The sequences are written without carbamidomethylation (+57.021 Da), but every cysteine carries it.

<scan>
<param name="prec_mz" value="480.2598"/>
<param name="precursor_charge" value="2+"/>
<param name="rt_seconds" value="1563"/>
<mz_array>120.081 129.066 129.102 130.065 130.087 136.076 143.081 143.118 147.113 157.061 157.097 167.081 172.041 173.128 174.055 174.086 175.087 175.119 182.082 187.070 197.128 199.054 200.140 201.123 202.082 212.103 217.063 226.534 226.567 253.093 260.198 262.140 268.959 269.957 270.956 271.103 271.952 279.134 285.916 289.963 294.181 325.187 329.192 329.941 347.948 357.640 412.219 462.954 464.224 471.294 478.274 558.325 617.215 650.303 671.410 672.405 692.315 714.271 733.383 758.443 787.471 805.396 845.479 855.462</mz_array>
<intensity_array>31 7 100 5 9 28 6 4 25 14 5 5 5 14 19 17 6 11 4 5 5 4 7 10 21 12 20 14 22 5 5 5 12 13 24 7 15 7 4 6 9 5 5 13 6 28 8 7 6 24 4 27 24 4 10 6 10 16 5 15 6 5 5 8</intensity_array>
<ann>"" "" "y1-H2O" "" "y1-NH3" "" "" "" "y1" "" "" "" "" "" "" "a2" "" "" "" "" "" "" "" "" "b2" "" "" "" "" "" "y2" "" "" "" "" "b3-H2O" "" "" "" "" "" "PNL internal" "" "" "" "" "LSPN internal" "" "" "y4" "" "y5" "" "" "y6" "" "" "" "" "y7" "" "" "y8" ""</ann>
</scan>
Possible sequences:
1. NSSLSPNLK [0.99]
Modifications: none | Formula: C40H70N12O15 | Mass error: -3.4 ppm | Intensity explained: 35% | Bonds covered: 7 of 8 | Protein: Tm0771-like C-terminal domain-containing protein (Ferpe_0211, H9UA19) | Protein positions: 234-242 | Species: Fervidobacterium pennivorans | Neutral mass: 958.505 Da | Order taken from the database: P6-N7

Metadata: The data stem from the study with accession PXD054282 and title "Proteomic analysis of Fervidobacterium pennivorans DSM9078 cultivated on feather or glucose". Source organism: Fervidobacterium pennivorans DSM 9078. The proteins were cleaved with trypsin. Tandem mass spectra were obtained on Orbitrap Exploris 480.